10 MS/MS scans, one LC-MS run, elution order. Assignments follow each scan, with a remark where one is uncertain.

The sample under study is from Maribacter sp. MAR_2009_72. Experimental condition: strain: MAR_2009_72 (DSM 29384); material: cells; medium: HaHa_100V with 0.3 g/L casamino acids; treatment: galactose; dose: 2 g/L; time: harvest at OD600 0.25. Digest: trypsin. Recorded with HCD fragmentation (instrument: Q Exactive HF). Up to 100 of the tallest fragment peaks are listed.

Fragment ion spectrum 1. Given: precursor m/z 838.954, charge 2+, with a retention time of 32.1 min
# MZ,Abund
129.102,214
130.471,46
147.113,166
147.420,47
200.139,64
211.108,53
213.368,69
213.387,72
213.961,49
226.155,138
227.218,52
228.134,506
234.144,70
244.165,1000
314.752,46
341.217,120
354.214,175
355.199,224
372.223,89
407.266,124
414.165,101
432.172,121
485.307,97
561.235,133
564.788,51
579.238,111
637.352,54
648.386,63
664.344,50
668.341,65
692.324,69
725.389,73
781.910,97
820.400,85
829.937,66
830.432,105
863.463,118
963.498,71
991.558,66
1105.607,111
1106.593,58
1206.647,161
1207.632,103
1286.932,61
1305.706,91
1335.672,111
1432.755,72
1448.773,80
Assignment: INLETNKNTYIQPK selected as M+1 (confidence 99%)
Elemental formula: C74H122N20O24
Explained intensity: 68%
Cleavages seen: 11 of 13
Measured neutral mass: 1675.893 Da (M+1 peak)
Residues the ladder does not order: N8-Y10
Marked peaks: y2 (244.165), b2 (228.134), y3-NH3 (355.199), y1-H2O (129.102), y3-H2O (354.214), y1 (147.113), y10 (1206.647), y2-H2O (226.155), b3 (341.217), y7 (863.463), y11 (1335.672), y9 (1105.607), precursor-NH3++ 13C (830.432), y4 (485.307), y13++ (781.910), y3 (372.223), y12 (1448.773), b12 (1432.755), precursor-NH3++ (829.937), y8 (991.558), y11++ (668.341), a2 (200.139), b2-NH3 (211.108)

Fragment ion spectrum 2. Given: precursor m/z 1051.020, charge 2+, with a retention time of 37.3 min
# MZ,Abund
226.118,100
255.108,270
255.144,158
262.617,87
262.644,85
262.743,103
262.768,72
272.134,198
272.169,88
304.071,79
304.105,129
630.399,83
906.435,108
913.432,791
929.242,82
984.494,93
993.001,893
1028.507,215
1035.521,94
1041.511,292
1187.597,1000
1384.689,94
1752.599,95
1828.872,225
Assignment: DRPQSITDLQTEQATGSPR selected as M+1 (confidence 90%)
Elemental formula: C85H142N28O34
Explained intensity: 76%
Cleavages seen: 4 of 18
Measured neutral mass: 2100.025 Da (M+1 peak)
Residues the ladder does not order: P3-D8, L9-S17, P18-R19
Marked peaks: y11 (1187.597), y18++ (993.001), b8 (913.432), precursor-H2O++ (1041.511), b2-NH3 (255.108), b17 (1828.872), b2 (272.134), y2-NH3 (255.144), int(PQ) (226.118), y18-NH3++ (984.494), y2 (272.169)

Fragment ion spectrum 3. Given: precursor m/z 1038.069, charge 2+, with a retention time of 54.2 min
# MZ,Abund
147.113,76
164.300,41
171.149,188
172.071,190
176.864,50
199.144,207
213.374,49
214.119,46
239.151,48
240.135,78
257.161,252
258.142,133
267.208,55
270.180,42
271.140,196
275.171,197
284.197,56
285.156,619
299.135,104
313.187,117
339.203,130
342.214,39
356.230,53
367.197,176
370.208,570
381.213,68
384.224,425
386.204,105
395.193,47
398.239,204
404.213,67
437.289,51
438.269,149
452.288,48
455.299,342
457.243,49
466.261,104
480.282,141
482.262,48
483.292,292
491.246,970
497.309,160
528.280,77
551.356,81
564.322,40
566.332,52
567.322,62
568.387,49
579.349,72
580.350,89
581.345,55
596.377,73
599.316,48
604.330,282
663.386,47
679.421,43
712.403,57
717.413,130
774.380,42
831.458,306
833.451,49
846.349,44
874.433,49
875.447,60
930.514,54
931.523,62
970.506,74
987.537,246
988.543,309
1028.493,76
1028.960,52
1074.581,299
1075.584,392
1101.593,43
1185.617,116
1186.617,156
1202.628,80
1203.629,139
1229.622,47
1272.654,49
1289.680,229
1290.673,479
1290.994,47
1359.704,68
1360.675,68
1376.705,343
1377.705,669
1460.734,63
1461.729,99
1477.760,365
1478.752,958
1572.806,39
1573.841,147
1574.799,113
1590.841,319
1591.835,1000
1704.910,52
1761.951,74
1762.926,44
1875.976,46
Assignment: VVNGILTSSQSGVNLISEQK selected as M+2 (confidence 95%) / VVNGILTSSQ[Deamidated]SGVNLISEQK selected as M+1 (confidence 5%)
Elemental formula: C88H153N25O32
Explained intensity: 77%
Cleavages seen: 17 of 19
Measured neutral mass: 2074.123 Da (M+2 peak)
Residues the ladder does not order: G12-V13
Marked peaks for the leading candidate: y15 13C (1591.835), y4 (491.246), y14 13C (1478.752), y13 13C (1377.705), int(NGI) (285.156), b4 (370.208), y12 13C (1290.673), int(VNGI) (384.224), y10 13C (1075.584), y14 (1477.760), y13 (1376.705), a5 (455.299), y15 (1590.841), y9 13C (988.543), y7 (831.458), y10 (1074.581), b5 (483.292), y5 (604.330), y2-H2O (257.161), y9 (987.537), y12 (1289.680), b2 (199.144), int(NGIL) (398.239), y2 (275.171), int(VNG) (271.140), a2 (171.149), y11-NH3 13C (1186.617), y11 13C (1203.629), y2-NH3 (258.142), y6 (717.413), b3 (313.187), y11-NH3 (1185.617), y3-H2O (386.204), b5-NH3 (466.261), y14-NH3 13C (1461.729), b6-NH3 13C (580.350), y11 (1202.628), y1 (147.113), b6 (596.377), b6-NH3 (579.349), y3 (404.213), y14-NH3 (1460.734), int(GIL) (284.197), y12-NH3 (1272.654), b7-H2O (679.421), a4 (342.214), y15-H2O (1572.806)

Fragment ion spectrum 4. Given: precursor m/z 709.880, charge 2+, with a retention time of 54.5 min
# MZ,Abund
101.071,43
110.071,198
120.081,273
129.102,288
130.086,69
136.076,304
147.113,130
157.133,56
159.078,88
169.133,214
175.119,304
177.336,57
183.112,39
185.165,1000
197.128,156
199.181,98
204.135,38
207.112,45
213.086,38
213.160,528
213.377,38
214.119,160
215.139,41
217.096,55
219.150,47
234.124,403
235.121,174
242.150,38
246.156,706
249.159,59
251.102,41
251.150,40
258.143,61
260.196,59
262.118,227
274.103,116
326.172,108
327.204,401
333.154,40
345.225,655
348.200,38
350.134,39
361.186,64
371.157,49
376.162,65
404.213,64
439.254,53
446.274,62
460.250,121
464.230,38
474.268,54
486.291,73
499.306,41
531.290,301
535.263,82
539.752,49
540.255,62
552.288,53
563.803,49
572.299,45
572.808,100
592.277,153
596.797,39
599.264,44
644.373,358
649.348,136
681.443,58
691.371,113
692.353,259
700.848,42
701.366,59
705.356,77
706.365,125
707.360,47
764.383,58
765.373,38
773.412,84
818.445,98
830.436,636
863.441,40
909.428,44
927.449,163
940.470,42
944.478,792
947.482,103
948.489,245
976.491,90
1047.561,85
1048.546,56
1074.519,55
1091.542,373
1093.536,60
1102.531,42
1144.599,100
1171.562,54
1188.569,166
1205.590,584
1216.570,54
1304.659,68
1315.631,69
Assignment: IVNFNGELADGLR selected as M+1 (confidence 99%)
Elemental formula: C62H100N18O20
Explained intensity: 54%
Cleavages seen: 11 of 12
Measured neutral mass: 1417.745 Da (M+1 peak)
Residues the ladder does not order: G11-L12
Marked peaks: a2 (185.165), y9 (944.478), y3 (345.225), y8 (830.436), y11 (1205.590), b2 (213.160), int(NF-CO) (234.124), b3 (327.204), y10 (1091.542), y6 (644.373), y1 (175.119), y5 (531.290), immonium F (120.081), int(NF) (262.118), y11-NH3 (1188.569), y9-NH3 (927.449), int(VN) (214.119), y4 (460.250), y7 (773.412), y12 (1304.659), int(NFN) (376.162), int(VNF) (361.186), a4 (446.274), y10-NH3 (1074.519), b4 (474.268), y9-NH3++ (464.230)

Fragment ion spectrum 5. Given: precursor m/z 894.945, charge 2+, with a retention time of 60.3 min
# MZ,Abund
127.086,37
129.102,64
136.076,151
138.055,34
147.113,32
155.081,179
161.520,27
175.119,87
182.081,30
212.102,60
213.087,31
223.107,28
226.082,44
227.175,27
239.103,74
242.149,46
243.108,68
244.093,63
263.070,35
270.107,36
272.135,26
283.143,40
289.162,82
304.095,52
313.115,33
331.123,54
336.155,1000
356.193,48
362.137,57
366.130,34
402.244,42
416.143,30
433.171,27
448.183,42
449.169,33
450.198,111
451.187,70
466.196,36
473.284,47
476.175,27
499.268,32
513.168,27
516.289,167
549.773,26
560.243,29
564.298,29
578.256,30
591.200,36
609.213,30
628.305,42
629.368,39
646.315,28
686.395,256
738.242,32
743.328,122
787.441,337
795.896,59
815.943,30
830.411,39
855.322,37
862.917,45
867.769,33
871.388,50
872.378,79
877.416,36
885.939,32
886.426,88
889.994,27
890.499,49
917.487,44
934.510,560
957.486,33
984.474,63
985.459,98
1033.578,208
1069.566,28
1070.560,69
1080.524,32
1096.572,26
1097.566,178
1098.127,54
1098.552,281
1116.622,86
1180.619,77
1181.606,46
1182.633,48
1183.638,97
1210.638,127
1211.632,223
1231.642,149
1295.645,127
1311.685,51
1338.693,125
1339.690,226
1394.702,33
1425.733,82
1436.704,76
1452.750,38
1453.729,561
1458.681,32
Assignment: DEINRN[Deamidated]ELLIQNPGY (confidence 95%)
Elemental formula: C77H121N21O28
Explained intensity: 41%
Cleavages seen: 10 of 14
Measured neutral mass: 1787.875 Da
Residues the ladder does not order: D1-R5
Marked peaks: y3 (336.155), b12 (1453.729), b9 (1098.552), b11 (1339.690), b10 (1211.632), immonium Y (136.076), b6 (743.328), y4 (450.198), b8 (985.459), a10 (1183.638), precursor-NH3++ (886.426), a12 (1425.733), b7 (872.378), b12-NH3 (1436.704), y2 (239.103), b14-NH3++ (795.896), a11 (1311.685), int(IQN) (356.193), b5 (628.305), b9-H2O (1080.524), precursor-H2O++ (885.939), y5 (578.256), y1 (182.081), y4-NH3 (433.171), b9++ (549.773)

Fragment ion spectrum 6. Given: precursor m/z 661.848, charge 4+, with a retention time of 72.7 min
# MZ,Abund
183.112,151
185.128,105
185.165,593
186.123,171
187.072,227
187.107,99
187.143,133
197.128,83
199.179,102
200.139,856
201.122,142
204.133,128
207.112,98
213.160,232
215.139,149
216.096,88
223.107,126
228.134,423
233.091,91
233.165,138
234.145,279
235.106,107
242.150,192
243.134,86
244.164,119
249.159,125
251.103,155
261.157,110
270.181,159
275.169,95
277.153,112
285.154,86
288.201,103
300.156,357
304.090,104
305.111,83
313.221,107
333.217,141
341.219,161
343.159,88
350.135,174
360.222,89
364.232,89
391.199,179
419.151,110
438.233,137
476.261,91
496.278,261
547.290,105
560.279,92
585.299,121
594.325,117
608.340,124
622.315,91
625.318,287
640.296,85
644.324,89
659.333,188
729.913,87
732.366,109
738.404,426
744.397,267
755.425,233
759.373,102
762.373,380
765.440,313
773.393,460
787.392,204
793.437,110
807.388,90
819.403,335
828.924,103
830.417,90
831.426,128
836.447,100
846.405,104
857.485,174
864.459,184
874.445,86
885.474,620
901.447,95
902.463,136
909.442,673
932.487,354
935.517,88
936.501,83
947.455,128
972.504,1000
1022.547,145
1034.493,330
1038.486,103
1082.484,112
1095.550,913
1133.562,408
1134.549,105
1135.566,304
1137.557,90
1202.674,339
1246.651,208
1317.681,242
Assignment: no peptide assigned
Measured neutral mass: 2643.363 Da

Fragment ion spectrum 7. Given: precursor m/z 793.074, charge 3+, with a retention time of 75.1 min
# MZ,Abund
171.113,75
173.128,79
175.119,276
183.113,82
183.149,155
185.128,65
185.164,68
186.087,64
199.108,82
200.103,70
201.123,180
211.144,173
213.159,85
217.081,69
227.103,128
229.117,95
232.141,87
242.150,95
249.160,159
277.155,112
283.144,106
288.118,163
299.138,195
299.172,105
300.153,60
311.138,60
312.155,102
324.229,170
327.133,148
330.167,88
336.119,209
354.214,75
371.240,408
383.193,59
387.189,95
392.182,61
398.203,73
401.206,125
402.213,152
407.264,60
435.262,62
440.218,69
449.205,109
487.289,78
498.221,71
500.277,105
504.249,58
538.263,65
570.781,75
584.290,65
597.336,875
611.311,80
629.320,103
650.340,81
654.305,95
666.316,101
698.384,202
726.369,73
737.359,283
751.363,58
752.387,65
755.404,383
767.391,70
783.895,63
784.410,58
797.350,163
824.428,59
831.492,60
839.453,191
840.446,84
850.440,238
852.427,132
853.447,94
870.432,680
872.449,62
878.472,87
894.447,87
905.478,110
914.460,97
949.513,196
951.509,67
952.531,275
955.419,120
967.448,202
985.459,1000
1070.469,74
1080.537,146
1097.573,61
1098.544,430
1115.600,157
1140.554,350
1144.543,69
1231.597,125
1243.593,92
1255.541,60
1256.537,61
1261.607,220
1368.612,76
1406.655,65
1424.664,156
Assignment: LSEAVEPIIYYLDN[Deamidated]GTPEPVR selected as M+1 (confidence 90%)
Elemental formula: C108H166N24O36
Explained intensity: 64%
Cleavages seen: 17 of 20
Measured neutral mass: 2376.200 Da (M+1 peak)
Residues the ladder does not order: L1-S2, P17-E18, P19-V20
Marked peaks: y9 (985.459), y5 (597.336), y8 (870.432), y10 (1098.544), y3 (371.240), y7 (755.404), y1 (175.119), b9 (952.531), y11 (1261.607), y9-H2O (967.448), y6 (698.384), int(YY-CO) (299.138), b8 (839.453), b2 (201.123), int(PI) (211.144), int(PII) (324.229), int(SEA) (288.118), int(IY-CO) (249.160), b10 (1115.600), y12 (1424.664), int(PI-CO) (183.149), int(YY) (327.133), y10-H2O (1080.537), y8-H2O (852.427), int(EP) (227.103), b4 (401.206), int(IY) (277.155), b5 (500.277), y5++ (299.172), b6 (629.320), b3-H2O (312.155), int(SEAV) (387.189), int(VE) (229.117), y11-H2O (1243.593), b3 (330.167), int(TP) (199.108), b2-H2O (183.113), a2 (173.128), int(PIIY) (487.289), int(AV) (171.113), y3-NH3 (354.214), b7 (726.369), int(SE) (217.081), int(IYY) (440.218), y12-H2O (1406.655), int(YLD) (392.182), int(EAV) (300.153), b4-H2O (383.193)

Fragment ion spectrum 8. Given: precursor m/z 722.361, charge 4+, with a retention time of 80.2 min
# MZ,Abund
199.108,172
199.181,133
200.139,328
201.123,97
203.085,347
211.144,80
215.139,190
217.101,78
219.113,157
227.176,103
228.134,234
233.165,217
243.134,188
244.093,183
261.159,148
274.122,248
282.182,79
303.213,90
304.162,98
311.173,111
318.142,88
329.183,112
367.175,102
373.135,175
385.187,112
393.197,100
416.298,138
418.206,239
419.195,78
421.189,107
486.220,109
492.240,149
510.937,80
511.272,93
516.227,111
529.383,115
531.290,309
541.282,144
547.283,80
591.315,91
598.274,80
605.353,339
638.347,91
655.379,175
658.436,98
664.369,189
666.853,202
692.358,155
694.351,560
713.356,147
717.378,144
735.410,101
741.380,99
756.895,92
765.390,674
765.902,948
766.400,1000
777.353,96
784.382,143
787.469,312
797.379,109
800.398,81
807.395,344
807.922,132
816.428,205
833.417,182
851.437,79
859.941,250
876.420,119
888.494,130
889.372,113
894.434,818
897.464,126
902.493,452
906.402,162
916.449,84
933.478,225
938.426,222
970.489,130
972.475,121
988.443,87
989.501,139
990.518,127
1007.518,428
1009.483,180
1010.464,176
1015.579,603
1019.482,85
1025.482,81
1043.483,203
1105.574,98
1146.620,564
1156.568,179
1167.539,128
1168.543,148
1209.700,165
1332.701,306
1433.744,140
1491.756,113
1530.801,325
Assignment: AMAFLNEELFSTPTWMLDEEILKR selected as M+2 (confidence 98%)
Elemental formula: C131H202N30O39S2
Explained intensity: 43%
Cleavages seen: 18 of 23
Measured neutral mass: 2885.415 Da (M+2 peak)
Residues the ladder does not order: A1-M2, L5-E7, K23-R24
Marked peaks: y12++ 13C (766.400), y12++ (765.902), y8 (1015.579), y9 (1146.620), y7 (902.493), b2 (203.085), y3-NH3++ (200.139), y12 (1530.801), y6 (787.469), y10 (1332.701), y14++ (859.941), b3 (274.122), y15++ (933.478), y13++ (816.428), y10++ (666.853), int(NEE) (373.135), b8 (906.402), y11++ (717.378), y11 (1433.744), y3 (416.298), y4 (529.383), b8-NH3 (889.372), int(PTW) (385.187), int(PTWM) (516.227), int(LNEE) (486.220), b4 (421.189), int(PTW-H2O) (367.175), a4 (393.197), b7 (777.353), y12+++ 13C (511.272), y12-H2O++ (756.895), y2 (303.213), b9 (1019.482), y12+++ (510.937), y14-NH3++ (851.437)

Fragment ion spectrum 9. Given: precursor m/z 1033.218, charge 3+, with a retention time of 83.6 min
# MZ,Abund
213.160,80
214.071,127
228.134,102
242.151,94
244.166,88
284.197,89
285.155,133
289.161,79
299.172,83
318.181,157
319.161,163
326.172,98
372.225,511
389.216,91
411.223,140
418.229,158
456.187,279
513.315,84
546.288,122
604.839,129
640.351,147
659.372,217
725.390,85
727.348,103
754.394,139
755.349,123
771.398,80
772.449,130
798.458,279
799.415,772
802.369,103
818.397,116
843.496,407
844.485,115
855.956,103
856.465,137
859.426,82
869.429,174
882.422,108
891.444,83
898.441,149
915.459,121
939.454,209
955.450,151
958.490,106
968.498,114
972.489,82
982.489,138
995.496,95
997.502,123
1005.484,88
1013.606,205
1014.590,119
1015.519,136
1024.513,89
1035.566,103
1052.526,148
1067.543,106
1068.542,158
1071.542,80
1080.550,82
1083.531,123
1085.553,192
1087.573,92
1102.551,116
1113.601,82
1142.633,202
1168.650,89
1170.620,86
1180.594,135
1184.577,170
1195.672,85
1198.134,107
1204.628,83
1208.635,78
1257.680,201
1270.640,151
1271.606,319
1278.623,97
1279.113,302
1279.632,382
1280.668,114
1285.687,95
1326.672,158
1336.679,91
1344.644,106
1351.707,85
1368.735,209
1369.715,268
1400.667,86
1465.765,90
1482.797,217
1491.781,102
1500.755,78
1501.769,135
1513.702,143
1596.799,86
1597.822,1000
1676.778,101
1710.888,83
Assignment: NSPIDFQLGIGQVIPGWDEGISLLQVGDK selected as M+2 (confidence 90%)
Elemental formula: C140H219N35O44
Explained intensity: 20%
Cleavages seen: 12 of 28
Measured neutral mass: 3096.632 Da (M+2 peak)
Residues the ladder does not order: N1-Q7, G11-Q12, P15-S22, G27-K29
Marked peaks: b13 (1369.715), y6 (659.372), b14 (1482.797), b10 (1085.553), y3 (319.161), y4 (418.229), b10-NH3 (1068.542), b9-NH3 (955.450), b12 (1270.640), b8-NH3 (898.441), y7 (772.449), y19-NH3++ (997.502), y5 (546.288), b8 (915.459), y18-H2O++ (968.498), b10-H2O (1067.543), b7 (802.369), b14-NH3 (1465.765), y15-NH3 (1596.799), b13-H2O (1351.707), b9 (972.489)

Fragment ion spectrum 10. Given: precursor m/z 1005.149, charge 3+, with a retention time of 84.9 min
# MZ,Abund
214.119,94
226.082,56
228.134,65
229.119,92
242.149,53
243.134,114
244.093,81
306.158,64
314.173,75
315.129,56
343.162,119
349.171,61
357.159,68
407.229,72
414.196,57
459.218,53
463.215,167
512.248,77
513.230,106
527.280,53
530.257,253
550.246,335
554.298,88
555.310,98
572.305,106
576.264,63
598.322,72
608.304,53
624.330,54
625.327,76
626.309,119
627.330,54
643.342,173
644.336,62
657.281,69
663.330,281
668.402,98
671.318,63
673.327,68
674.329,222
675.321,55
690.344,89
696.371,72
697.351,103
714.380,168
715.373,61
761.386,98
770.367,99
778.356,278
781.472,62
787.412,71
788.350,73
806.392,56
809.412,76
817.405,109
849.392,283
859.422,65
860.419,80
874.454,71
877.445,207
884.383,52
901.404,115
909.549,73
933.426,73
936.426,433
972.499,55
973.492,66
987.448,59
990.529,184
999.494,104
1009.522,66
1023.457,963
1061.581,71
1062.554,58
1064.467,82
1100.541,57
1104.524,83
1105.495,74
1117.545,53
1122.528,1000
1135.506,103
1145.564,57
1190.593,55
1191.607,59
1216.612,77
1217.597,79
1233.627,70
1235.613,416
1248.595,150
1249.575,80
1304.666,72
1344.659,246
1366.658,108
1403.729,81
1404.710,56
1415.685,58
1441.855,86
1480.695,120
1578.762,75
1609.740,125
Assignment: AASSNVLAYLAEN[Deamidated]VENMIVSSADLSNSDK (confidence 45%) / AASSNVLAYLAENVENMIVSSADLSNSDK selected as M+1 (confidence 40%)
Protein match: transketolase (CJ263_16815, A0A223V8W3)
Measured neutral mass: 3012.425 Da
Marked peaks for the leading candidate: y11 (1122.528), y10 (1023.457), y9 (936.426), y12 (1235.613), y5 (550.246), y8 (849.392), y6 (663.330), y7 (778.356), b6 (530.257), b9 (877.445), b10 (990.529), b7 (643.342), b8 (714.380), y4 (463.215), y15 (1609.740), y14 (1480.695), int(VEN) (343.162), b7-NH3 (626.309), y13 (1366.658), b6-NH3 (513.230), b8-NH3 (697.351), int(NV) (214.119), int(VE) (229.119), y11-H2O (1104.524), int(EN) (244.093), b9-NH3 (860.419), y12-H2O (1217.597), b6-H2O (512.248), b7-H2O (625.327), int(LAE) (314.173), y11-NH3 (1105.495), b8-H2O (696.371), b10-NH3 (973.492), b9-H2O (859.422), y3 (349.171), b12 13C (1191.607), int(EN-H2O) (226.082), b14 (1404.710), b12 (1190.593), y13-NH3++ (675.321)